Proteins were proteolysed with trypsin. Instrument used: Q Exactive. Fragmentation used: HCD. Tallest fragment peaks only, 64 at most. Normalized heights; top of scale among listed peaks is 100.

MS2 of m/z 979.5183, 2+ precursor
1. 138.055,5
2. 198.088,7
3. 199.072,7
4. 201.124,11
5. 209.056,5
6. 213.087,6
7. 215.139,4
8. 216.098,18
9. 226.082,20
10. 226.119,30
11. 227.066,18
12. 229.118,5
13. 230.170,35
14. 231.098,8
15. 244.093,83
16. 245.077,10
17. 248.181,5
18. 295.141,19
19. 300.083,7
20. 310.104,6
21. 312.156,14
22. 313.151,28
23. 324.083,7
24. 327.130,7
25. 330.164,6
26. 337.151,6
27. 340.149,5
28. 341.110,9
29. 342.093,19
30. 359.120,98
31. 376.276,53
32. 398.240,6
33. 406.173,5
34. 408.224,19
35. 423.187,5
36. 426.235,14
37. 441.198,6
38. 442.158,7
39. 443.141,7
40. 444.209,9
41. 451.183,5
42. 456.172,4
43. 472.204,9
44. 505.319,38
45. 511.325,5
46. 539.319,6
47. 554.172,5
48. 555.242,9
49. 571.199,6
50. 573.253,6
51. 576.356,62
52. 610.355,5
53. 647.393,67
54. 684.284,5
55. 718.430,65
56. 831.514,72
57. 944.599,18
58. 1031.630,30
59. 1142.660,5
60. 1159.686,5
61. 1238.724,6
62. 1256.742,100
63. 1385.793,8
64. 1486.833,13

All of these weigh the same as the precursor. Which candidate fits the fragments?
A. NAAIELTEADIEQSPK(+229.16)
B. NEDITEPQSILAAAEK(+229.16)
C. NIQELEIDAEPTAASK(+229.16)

NEDITEPQSILAAAEK(+229.16), option B. Matched b and y fragment ions: 1 for A, 16 for B and 1 for C.

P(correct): 0.99
Peak annotations: y1 376.276, y2 505.319, y3 576.356, y4 647.393, y5 718.430, y6 831.514, y7 944.599, y8 1031.630, y9 1159.686, y10 1256.742, y11 1385.793, y12 1486.833, b2 244.093, b3 359.120, b4 472.204, b5 573.253, y9-NH3 1142.660, y10-H2O 1238.724, b2-H2O 226.082, b2-NH3 227.066, b3-H2O 341.110, b3-NH3 342.093, b5-H2O 555.242, b6-H2O 684.284, a2 216.098, a4 444.209, internal SI 201.124, internal TE-H2O 213.087, internal IT 215.139, internal PQ 226.119, internal DI 229.118, internal TE 231.098, internal ED 245.077, internal PQS-H2O 295.141, internal DIT-H2O 312.156, internal PQS 313.151, internal DIT 330.164, internal PQSI 426.235, internal PQSIL 539.319, internal PQSILA 610.355, tag ion 230.170